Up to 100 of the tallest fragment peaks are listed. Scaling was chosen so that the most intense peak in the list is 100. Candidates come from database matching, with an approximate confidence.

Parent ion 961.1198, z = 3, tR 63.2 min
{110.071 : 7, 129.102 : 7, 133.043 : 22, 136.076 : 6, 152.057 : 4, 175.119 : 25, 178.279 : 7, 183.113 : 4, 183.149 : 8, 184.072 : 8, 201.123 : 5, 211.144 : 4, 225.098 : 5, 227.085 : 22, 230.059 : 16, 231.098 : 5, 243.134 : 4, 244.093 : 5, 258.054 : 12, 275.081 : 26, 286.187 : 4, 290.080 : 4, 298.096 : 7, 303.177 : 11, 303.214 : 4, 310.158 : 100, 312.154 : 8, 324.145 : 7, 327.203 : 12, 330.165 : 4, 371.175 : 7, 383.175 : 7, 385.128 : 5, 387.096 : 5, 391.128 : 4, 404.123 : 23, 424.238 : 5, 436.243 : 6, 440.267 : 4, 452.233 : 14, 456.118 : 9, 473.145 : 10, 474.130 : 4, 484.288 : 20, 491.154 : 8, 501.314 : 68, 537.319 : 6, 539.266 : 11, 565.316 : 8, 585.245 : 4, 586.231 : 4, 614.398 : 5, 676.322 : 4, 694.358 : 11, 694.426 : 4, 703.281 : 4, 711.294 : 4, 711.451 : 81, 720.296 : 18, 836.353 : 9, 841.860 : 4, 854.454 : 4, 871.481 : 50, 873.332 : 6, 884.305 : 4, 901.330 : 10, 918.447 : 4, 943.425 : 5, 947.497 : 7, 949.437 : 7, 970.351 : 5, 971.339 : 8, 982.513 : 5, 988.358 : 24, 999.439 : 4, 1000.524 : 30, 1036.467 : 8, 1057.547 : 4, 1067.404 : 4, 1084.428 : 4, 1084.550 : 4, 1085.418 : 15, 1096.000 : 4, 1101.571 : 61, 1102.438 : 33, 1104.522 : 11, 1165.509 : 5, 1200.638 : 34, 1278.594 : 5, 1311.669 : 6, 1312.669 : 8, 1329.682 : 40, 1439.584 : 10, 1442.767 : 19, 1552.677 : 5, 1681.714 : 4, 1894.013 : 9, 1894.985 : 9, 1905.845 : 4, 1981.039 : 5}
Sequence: C[+57.0215]NESLC[+57.0215]HSPK[+226.0776]IEVTEC[+57.0215]PIPTKR (strong, 90%)
Modifications: carbamidomethylation on C1, carbamidomethylation on C6, biotinylation on K10 and carbamidomethylation on C16; Chemical formula: C120H197N35O39S4; Monoisotopic mass: 2880.3391 Da; Error: -0.5 ppm; Taxon: Mus musculus; Order not fixed by the main ion series: C1-N2, L5-H7, P19-T20
Peaks accounted for: imm(H) 110.071; a1 133.043; y1 175.119; internal SL-H2O 183.113; internal PI-CO 183.149; internal SL 201.123; internal PI 211.144; internal HS 225.098; internal TE 231.098; internal IE 243.134; internal NE 244.093; b2-NH3 258.054; b2 275.081; y2-NH3 286.187; internal EC[+57.0215] 290.080; internal C[+57.0215]H 298.096; y2 303.214; internal ESL-H2O 312.154; internal PTK 327.203; internal ESL 330.165; internal C[+57.0215]PI 371.175; internal C[+57.0215]HS 385.128; b3-NH3 387.096; internal TEC[+57.0215] 391.128; b3 404.123; internal PK[+226.0776]-CO 424.238; y7++ 436.243; internal PK[+226.0776] 452.233; b4-H2O 473.145; b4-NH3 474.130; y4-NH3 484.288; b4 491.154; y4 501.314; internal SPK[+226.0776] 539.266; internal PK[+226.0776]I 565.316; b5-H2O 586.231; y5 614.398; internal HSPK[+226.0776] 676.322; internal PK[+226.0776]IE 694.358; y6-NH3 694.426; b10-H2O++ 711.294; y6 711.451; b10++ 720.296; y7-NH3 854.454; y7 871.481; a7 873.332; b7-NH3 884.305; b7 901.330; y14++ 947.497; b8-H2O 970.351; b8-NH3 971.339; y8-H2O 982.513; b8 988.358; y8 1000.524; b9-H2O 1067.404; y9-NH3 1084.550; b9 1085.418; y9 1101.571; y10 1200.638; y11-H2O 1311.669; y11-H2O 13C 1312.669; y11 1329.682; b10 1439.584; y12 1442.767; b11 1552.677; b12 1681.714; y15 1981.039

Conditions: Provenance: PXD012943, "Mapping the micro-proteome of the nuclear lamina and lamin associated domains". The origin of the sample is Mus musculus. Protease: trypsin. Fragmentation by HCD; spectra measured on LTQ Orbitrap.